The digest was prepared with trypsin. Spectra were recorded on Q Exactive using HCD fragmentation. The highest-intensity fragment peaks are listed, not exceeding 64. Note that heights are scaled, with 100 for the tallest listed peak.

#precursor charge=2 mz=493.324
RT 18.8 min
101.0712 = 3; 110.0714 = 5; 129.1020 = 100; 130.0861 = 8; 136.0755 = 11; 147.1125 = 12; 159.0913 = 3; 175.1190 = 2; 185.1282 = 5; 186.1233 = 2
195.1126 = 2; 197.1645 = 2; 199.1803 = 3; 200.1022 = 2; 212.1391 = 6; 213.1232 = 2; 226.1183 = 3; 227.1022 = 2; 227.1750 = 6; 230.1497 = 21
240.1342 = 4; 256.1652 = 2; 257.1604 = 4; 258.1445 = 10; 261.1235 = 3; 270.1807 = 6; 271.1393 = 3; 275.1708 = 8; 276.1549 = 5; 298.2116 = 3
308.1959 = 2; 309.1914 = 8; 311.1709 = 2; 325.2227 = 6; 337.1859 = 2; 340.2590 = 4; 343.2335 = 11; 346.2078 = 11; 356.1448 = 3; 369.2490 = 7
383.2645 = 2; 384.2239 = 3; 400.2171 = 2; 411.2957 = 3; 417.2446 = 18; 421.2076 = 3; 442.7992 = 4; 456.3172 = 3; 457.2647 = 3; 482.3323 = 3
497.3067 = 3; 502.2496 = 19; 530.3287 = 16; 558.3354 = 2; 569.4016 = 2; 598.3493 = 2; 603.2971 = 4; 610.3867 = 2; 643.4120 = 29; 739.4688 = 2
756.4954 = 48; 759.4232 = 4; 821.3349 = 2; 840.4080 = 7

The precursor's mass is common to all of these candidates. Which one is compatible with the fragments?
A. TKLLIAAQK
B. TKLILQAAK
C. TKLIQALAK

Answer: A

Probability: 0.99
Explained peaks: immonium Q = 101.0712; y1-H2O = 129.1020; y1-NH3 = 130.0861; y1 = 147.1125; internal IA = 185.1282; internal LL-CO = 199.1803; internal AQ = 200.1022; b2-H2O = 212.1391; b2-NH3 = 213.1232; internal LL = 227.1750; b2 = 230.1497; internal IAA = 256.1652; y2-H2O = 257.1604; y2-NH3 = 258.1445; internal AAQ = 271.1393; y2 = 275.1708; internal LIA = 298.2116; b3-H2O = 325.2227; internal LLI = 340.2590; b3 = 343.2335; y3 = 346.2078; internal LIAA = 369.2490; internal IAAQ = 384.2239; y4-NH3 = 400.2171; internal LLIA = 411.2957; y4 = 417.2446; y8²⁺ = 442.7992; b4 = 456.3172; y5 = 530.3287; b5 = 569.4016; y6 = 643.4120; y7-NH3 = 739.4688; y7 = 756.4954